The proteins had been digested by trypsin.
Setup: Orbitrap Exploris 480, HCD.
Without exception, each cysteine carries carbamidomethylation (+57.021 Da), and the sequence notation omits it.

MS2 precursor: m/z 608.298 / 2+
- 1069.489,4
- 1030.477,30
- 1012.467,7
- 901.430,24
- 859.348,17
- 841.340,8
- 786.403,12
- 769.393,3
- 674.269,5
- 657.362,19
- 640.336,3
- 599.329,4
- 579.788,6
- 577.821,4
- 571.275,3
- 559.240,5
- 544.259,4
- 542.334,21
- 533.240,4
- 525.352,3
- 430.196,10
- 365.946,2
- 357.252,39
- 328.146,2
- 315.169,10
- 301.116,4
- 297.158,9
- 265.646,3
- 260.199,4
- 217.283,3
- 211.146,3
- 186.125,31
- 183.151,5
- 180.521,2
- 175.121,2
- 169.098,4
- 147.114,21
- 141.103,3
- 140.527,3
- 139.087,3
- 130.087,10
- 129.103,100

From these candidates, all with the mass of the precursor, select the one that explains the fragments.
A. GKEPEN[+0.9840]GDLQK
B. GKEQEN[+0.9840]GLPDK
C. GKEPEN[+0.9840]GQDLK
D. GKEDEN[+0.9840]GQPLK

D, sequence GKEDEN[+0.9840]GQPLK. Matching b and y ions: 7 for A, 7 for B, 8 for C and 16 for D.

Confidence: 0.99
What each peak is: 129.103 [y1-18], 357.252 [y3], 186.125 [b2], 1030.477 [y9], 901.430 [y8], 542.334 [y5], 147.114 [y1], 657.362 [y6], 859.348 [b8], 786.403 [y7], 430.196 [b4], 130.087 [y1-17], 315.169 [b3], 297.158 [b3-18], 841.340 [b8-18], 1012.467 [y9-18], 579.788 [y10^2+], 559.240 [b5], 183.151 [int PL-28], 674.269 [b6], 260.199 [y2], 169.098 [b2-17], 1069.489 [b10], 301.116 [int N[+0.9840]GQ], 211.146 [int PL], 640.336 [y6-17], 571.275 [y10-17^2+]